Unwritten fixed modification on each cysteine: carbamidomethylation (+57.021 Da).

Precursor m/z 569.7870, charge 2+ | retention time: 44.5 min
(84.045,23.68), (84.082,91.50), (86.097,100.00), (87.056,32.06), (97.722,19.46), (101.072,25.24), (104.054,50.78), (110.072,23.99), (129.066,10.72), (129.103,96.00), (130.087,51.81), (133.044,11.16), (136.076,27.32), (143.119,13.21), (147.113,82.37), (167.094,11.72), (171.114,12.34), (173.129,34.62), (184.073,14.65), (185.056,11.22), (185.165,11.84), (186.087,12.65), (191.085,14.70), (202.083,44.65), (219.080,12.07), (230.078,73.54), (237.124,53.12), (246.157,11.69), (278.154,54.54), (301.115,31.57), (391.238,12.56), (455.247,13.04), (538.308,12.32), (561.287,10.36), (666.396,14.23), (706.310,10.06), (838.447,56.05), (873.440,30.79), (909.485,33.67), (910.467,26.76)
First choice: NDAGDKFLMK
Certainty: 99%
Next best: n/a
Molecular formula: C49H79N13O16S; Theoretical neutral mass: 1137.5488 Da; Mass error: +9.3 ppm; Matched intensity: 69%; Bond coverage: 7 of 9; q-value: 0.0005; From protein: Protein disulfide-isomerase (NEMVEDRAFT_v1g218982, A7SXD7); Protein positions: 317-326; Organism: Nematostella vectensis; Order not shown by the fragments: N1-D2, G4-D5
Fragment assignments:
(84.045,23.68) = n/a, (84.082,91.50) = immonium K-NH3, (86.097,100.00) = immonium L/I, (87.056,32.06) = a(1), (97.722,19.46) = n/a, (101.072,25.24) = AG-CO internal, (104.054,50.78) = immonium M, (110.072,23.99) = n/a, (129.066,10.72) = AG internal, (129.103,96.00) = y(1)-H2O, (130.087,51.81) = y(1)-NH3, (133.044,11.16) = n/a, (136.076,27.32) = n/a, (143.119,13.21) = n/a, (147.113,82.37) = y(1), (167.094,11.72) = n/a, (171.114,12.34) = n/a, (173.129,34.62) = n/a, (184.073,14.65) = n/a, (185.056,11.22) = n/a, (185.165,11.84) = n/a, (186.087,12.65) = n/a, (191.085,14.70) = n/a, (202.083,44.65) = a(2), (219.080,12.07) = n/a, (230.078,73.54) = b(2), (237.124,53.12) = n/a, (246.157,11.69) = n/a, (278.154,54.54) = y(2), (301.115,31.57) = b(3), (391.238,12.56) = y(3), (455.247,13.04) = y(8)^2, (538.308,12.32) = y(4), (561.287,10.36) = n/a, (666.396,14.23) = y(5), (706.310,10.06) = n/a, (838.447,56.05) = y(7), (873.440,30.79) = n/a, (909.485,33.67) = y(8), (910.467,26.76) = n/a

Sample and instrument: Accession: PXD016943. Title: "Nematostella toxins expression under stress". The sample comes from Nematostella vectensis. Cleavage enzyme: trypsin. Recorded with HCD fragmentation (instrument: Q Exactive).